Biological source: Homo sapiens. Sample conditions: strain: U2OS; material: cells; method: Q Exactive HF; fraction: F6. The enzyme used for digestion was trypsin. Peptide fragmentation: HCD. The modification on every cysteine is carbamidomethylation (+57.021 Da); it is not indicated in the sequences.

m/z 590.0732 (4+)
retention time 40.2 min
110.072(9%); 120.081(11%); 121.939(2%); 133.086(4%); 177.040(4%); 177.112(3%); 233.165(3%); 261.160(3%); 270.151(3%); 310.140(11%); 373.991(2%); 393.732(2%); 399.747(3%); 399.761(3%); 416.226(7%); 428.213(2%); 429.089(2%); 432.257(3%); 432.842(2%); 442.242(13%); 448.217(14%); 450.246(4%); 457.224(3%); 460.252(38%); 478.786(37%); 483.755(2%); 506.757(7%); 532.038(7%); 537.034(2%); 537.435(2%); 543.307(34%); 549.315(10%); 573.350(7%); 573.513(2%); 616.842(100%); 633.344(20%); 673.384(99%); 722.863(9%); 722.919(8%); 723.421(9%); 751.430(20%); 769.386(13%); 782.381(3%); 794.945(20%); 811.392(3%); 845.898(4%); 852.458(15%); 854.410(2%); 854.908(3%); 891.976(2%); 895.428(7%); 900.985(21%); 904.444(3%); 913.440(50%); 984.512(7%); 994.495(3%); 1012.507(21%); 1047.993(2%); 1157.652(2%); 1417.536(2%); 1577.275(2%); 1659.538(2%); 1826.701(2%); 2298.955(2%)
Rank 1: RTTTPPDSGVLFEGLGISTRPR (99%)
Molecular formula: C102H169N31O33
Theoretical neutral mass: 2356.2499 Da
Precursor mass error: +5.8 ppm
Explained intensity: 84%
Bonds covered: 12 of 21
Taxon: Homo sapiens
Labelled peaks: F immonium (120.081); y4 3+ (177.112); internal LF-CO (233.165); internal LF (261.160); b5-H2O 2+ (270.151); internal PPD (310.140); y7 2+ (393.732); a4 (432.257); b4-H2O (442.242); b9-H2O 2+ (448.217); b9 2+ (457.224); b4 (460.252); y9 2+ (478.786); b10 2+ (506.757); y10 2+ (543.307); y11 2+ (616.842); y18 3+ (633.344); y12 2+ (673.384); y13 2+ (722.919); y13 2+ iso1 (723.421); y14 2+ (751.430); b7 (769.386); y15 2+ (794.945); y16 2+ (852.458); y17-H2O 2+ (891.976); b9-H2O (895.428); y17 2+ (900.985); b9 (913.440); a10 (984.512); b10-H2O (994.495); b10 (1012.507)